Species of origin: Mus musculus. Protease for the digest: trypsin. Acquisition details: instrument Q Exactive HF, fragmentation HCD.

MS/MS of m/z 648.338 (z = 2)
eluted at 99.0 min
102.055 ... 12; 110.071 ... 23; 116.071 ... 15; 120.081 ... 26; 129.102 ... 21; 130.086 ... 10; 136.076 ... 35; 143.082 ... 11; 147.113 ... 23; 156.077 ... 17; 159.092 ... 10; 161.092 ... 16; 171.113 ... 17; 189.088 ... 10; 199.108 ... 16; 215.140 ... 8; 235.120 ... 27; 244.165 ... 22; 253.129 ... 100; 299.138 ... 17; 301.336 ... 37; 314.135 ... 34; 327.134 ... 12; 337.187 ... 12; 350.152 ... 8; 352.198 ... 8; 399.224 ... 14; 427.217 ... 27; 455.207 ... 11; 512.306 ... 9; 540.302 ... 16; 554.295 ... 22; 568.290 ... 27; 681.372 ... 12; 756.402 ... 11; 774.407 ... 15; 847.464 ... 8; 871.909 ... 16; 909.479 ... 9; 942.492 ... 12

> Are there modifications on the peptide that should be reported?
No, there is none to report.

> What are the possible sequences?
STPTDLILCVPH
Probability: 0.99
Other contenders: nothing close

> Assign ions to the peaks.
253.129 y2, 314.135 internal PTD, 235.120 y2-H2O, 568.290 y5, 427.217 internal PTDL, 110.071 immonium H, 554.295 y10²⁺, 156.077 y1, 540.302 internal PTDLI, 161.092 a2, 681.372 y6, 455.207 y4, 189.088 b2, 909.479 y8, 352.198 y3